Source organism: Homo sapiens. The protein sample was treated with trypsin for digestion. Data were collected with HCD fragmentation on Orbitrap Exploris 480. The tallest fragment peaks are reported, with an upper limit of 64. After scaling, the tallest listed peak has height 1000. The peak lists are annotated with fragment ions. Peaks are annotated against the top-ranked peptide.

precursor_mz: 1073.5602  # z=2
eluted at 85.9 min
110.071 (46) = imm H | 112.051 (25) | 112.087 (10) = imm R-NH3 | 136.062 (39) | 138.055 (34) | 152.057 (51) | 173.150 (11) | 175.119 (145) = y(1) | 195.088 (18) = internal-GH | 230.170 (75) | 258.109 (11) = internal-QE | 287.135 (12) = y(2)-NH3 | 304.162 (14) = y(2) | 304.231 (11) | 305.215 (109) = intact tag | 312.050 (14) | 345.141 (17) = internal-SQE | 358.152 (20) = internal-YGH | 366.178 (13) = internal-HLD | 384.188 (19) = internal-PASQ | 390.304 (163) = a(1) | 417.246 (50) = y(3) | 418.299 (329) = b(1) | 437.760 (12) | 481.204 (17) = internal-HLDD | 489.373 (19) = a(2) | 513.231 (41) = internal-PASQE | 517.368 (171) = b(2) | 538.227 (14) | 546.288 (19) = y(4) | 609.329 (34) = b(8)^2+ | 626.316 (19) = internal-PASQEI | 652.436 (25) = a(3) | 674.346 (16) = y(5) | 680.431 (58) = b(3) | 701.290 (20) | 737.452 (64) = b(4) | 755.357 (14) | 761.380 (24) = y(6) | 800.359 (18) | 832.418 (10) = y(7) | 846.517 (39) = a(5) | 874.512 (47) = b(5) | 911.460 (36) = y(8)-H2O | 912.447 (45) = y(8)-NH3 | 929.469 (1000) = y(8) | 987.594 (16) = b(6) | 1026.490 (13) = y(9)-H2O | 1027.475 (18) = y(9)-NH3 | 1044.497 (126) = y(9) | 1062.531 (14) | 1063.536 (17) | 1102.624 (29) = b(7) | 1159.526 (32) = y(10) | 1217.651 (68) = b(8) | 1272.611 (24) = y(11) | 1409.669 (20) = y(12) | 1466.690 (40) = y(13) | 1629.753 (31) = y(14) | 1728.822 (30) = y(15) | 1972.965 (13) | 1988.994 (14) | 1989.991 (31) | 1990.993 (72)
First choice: (+304.21)-IVYGHLDDPASQEIER, 0.99
Modified residues: a TMTpro tag on the N-terminus
Elemental formula: C88[13C]7H149N23[15N]2O31
Precursor mass error: +1.5 ppm
Matched intensity: 86%
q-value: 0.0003
Protein match: Aconitate hydratase, mitochondrial (ACO2, Q99798)
Location: 69-84
Organism: Homo sapiens
Precursor neutral mass: 2145.106 Da